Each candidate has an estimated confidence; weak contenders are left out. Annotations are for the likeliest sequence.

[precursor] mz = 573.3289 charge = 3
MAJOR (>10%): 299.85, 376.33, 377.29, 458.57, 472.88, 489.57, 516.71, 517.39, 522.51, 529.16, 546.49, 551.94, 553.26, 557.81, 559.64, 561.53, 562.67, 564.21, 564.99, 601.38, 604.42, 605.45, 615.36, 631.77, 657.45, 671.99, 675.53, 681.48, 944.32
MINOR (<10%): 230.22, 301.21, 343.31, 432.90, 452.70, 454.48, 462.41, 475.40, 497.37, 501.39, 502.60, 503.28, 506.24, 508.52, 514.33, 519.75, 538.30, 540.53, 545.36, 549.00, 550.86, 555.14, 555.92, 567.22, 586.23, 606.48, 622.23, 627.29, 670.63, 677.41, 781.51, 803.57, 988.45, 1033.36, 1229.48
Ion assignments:
- 376.33: y1
- 489.57: y2
- 604.42: y3
- 675.53: y4
- 657.45: b5
- 472.88: b8^2
- 522.51: b9^2
- 557.81: b10^2
- 1229.48: b11
- 615.36: b11^2
- 671.99: b12^2
- 549.00: b10-H2O^2
- 501.39: a3
- 377.29: y1 13C
- 605.45: y3 13C
Plausible peptides:
1. [+229.1629]-EGLGASEAVADIK[+229.1629] (prob. 99%)
Modified residues: a TMT 6/10/11-plex tag on the N-terminus and a TMT 6/10/11-plex tag on K13
Elemental formula: C69[13C]8H130N16[15N]2O25
Precursor error: -0.9 ppm
Cleavages seen: 6 of 12
From protein: Nitric oxide-associated protein 1 (NOA1, Q8NC60)
Measured neutral mass: 1716.965 Da

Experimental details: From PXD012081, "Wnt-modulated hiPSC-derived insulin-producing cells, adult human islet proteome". The sample is from Homo sapiens. Sample conditions: run type: fraction series; material: hiPSC-derived pancreatic endocrine cells and adult pancreatic islets (mixed in TMT pool); extract: basic pH reversed-phase peptide fraction. Cleaved with trypsin. Instrument: Orbitrap Fusion; fragmentation: CID. MS2 resolution: low (0.5 m/z tolerance).